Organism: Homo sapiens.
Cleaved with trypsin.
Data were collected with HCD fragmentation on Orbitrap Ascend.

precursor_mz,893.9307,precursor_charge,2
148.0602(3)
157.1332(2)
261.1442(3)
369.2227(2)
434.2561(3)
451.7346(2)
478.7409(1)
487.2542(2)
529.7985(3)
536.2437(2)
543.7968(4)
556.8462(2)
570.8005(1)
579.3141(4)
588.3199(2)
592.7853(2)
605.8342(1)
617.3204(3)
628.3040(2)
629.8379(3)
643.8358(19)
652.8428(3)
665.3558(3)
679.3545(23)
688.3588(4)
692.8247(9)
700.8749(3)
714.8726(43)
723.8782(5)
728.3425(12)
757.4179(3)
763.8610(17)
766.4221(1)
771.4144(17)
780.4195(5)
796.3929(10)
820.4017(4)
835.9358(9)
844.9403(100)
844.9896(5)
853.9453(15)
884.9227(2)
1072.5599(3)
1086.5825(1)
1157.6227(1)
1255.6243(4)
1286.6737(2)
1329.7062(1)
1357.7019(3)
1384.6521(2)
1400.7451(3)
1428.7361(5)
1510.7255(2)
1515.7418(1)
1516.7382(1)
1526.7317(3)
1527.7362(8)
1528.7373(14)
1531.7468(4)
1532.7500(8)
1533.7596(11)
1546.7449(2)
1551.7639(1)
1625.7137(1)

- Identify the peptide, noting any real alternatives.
  (tmtpro)-ENS(ph)REALAEAALE (prob. 0.99)

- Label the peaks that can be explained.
  148.0602 y1+; 261.1442 y2+; 434.2561 b1+; 487.2542 b6-H3PO4++; 536.2437 b6++; 543.7968 b7-H3PO4++; 579.3141 b8-H3PO4++; 592.7853 b7++; 617.3204 b3-H3PO4+; 628.3040 b8++; 643.8358 b9-H3PO4++; 679.3545 b10-H3PO4++; 692.8247 b9++; 714.8726 b11-H3PO4++; 728.3425 b10++; 763.8610 b11++; 771.4144 b12-H3PO4++; 820.4017 b12++; 844.9403 precursor-H3PO4++; 884.9227 precursor-H2O++; 1072.5599 y10+; 1086.5825 b7-H3PO4+; 1157.6227 b8-H3PO4+; 1286.6737 b9-H3PO4+; 1357.7019 b10-H3PO4+; 1384.6521 b9+; 1428.7361 b11-H3PO4+

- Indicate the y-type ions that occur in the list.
  y1, y2 and y10.

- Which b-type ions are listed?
  b1, b6, b7, b8, b9, b10, b11 and b12.

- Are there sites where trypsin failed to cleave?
  1, after R4.

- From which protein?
  Na(+)/H(+) exchange regulatory cofactor NHE-RF1 (NHERF1, O14745), residues 267 to 279.